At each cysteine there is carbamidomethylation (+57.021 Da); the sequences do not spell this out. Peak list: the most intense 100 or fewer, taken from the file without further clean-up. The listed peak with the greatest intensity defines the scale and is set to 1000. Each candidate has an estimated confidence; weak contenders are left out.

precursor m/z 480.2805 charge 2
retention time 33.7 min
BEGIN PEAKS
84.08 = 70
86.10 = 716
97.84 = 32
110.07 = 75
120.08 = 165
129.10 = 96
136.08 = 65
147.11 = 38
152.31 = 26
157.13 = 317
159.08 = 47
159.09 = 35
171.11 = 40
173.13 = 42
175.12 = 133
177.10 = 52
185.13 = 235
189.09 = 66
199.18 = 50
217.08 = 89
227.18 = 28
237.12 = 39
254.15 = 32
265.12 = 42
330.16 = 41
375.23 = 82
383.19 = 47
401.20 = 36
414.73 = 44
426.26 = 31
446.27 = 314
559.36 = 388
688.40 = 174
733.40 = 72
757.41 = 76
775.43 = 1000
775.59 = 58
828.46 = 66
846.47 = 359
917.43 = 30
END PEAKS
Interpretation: LASELATVR [99%]
Theoretical neutral mass: 958.5447 Da
Precursor error: +1.8 ppm
Share of listed intensity explained: 80%
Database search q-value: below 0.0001
Protein: Surface antigen repeat-containing protein (TGME49_213392, S8GRL1)
Location: 1644-1652
Protein's organism: Toxoplasma gondii
Neutral mass: 958.546 Da
Order not fixed by the main ion series: T7-V8
Fragment annotation:
mz,ion
175.12,y1
375.23,y3
446.27,y4
559.36,y5
688.40,y6
775.43,y7
846.47,y8
185.13,b2
401.20,b4
757.41,y7-H2O
828.46,y8-H2O
414.73,y8-H2O²⁺
254.15,b3-H2O
383.19,b4-H2O
157.13,a2
159.08,internal AS
189.09,internal SE-CO
217.08,internal SE
330.16,internal SEL
86.10,immonium L/I

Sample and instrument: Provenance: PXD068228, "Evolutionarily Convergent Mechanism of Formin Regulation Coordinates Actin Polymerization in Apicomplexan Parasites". Species sampled: Toxoplasma gondii ME49. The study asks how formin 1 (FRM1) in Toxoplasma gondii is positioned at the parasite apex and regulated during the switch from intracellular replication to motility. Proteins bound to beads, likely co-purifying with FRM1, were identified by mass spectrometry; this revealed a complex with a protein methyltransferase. Sample conditions: strain: ME49; extract: in-gel tryptic digest. Enzyme used for proteolysis: trypsin. Instrument: Orbitrap Eclipse.